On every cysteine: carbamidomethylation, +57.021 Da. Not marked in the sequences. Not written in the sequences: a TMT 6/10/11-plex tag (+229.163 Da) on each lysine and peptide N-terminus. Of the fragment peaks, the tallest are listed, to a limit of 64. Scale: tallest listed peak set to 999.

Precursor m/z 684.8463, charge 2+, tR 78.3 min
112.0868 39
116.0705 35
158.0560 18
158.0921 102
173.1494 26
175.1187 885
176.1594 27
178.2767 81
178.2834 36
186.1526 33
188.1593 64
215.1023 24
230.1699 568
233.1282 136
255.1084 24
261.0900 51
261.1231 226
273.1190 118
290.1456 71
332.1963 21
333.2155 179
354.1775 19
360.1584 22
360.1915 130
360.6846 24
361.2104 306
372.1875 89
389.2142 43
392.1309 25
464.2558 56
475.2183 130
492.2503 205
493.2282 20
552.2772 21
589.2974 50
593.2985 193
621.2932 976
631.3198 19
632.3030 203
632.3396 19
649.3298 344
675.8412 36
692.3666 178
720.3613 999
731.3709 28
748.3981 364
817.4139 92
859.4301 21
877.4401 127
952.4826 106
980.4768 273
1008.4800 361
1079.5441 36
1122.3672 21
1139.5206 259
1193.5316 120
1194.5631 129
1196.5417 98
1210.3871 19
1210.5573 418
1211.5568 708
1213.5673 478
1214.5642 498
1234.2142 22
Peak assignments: [(175.12, "y1"), (290.15, "y2"), (389.21, "y3"), (552.28, "y4"), (649.33, "y5"), (748.40, "y6"), (877.44, "y7"), (1008.48, "y8"), (361.21, "b1"), (492.25, "b2"), (621.29, "b3"), (720.36, "b4"), (817.41, "b5"), (980.48, "b6"), (1079.54, "b7"), (1194.56, "b8"), (158.09, "y1-NH3"), (273.12, "y2-NH3"), (372.19, "y3-NH3"), (631.32, "y5-H2O"), (632.30, "y5-NH3"), (731.37, "y6-NH3"), (859.43, "y7-H2O"), (333.22, "a1"), (464.26, "a2"), (593.30, "a3"), (692.37, "a4"), (952.48, "a6"), (675.84, "parent-H2O++"), (215.10, "int VD"), (233.13, "int PY-CO"), (261.09, "int ME"), (261.12, "int PY"), (360.16, "int MEV"), (360.19, "int VPY"), (475.22, "int PYVD"), (112.09, "imm. R-NH3"), (230.17, "cleaved tag")]
Hits:
- MMEVPYVDR, secure
Mods: only the fixed ones | Elemental formula: C57[13C]4H98N13[15N]O17S2 | Calculated mass: 1367.6780 Da | Precursor error: +0.0 ppm | Cleavages seen: 8 of 8 | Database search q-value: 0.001 | Precursor neutral mass: 1367.678 Da | Order not fixed by the main ion series: none

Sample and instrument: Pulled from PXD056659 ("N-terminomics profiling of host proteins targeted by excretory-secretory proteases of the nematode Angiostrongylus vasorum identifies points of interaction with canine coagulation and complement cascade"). Species in the dataset: Canis lupus familiaris and Angiostrongylus vasorum. The sample: material: plasma (citrate); health: healthy; tmt channels: Angiostrongylus vasorum ESP-treated and PBS control, 5 dogs each; extract: post-polymer N-terminal peptides (TAILS). For digestion, trypsin was used. Measured on Orbitrap Fusion Lumos (HCD).